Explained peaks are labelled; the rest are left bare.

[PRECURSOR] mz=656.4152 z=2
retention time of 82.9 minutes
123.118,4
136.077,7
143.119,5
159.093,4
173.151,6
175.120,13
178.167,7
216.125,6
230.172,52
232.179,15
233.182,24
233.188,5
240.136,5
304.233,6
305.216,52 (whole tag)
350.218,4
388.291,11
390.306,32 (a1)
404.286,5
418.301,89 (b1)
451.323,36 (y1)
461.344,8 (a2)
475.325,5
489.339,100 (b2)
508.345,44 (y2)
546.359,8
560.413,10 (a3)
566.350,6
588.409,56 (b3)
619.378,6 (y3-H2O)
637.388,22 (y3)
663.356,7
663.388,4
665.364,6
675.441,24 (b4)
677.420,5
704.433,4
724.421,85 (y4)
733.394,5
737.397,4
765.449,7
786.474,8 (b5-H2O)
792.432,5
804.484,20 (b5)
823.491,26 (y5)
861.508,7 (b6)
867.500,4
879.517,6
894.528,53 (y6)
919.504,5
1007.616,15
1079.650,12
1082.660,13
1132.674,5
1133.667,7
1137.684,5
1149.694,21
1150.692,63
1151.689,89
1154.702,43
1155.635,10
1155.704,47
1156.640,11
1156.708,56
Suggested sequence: (tmtpro)-LAVSEGK(tmtpro)
Certainty: confident, 99%
PTMs: a TMTpro tag on the N-terminus and a TMTpro tag on K7
Theoretical neutral mass: 1310.8055 Da
Matched intensity: 51%
Cleavages seen: 6 of 6
From protein: Integrin beta-1-binding protein 1 (Itgb1bp1, O35671)
Protein positions: 74-80
Species: Mus musculus
Observed mass: 1310.816 Da
Order not shown by the fragments: none

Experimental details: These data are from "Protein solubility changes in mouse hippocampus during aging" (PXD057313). The sample was taken from Mus musculus. The study examines how protein solubility changes in the mouse hippocampus during aging, profiling soluble and insoluble protein fractions. Samples from different ages and fractions were labelled with 18-plex TMT, pooled, and fractionated by basic pH reverse phase chromatography, so each run holds all conditions. Digestion: trypsin. Fragmentation: HCD; instrument: Orbitrap Exploris 480.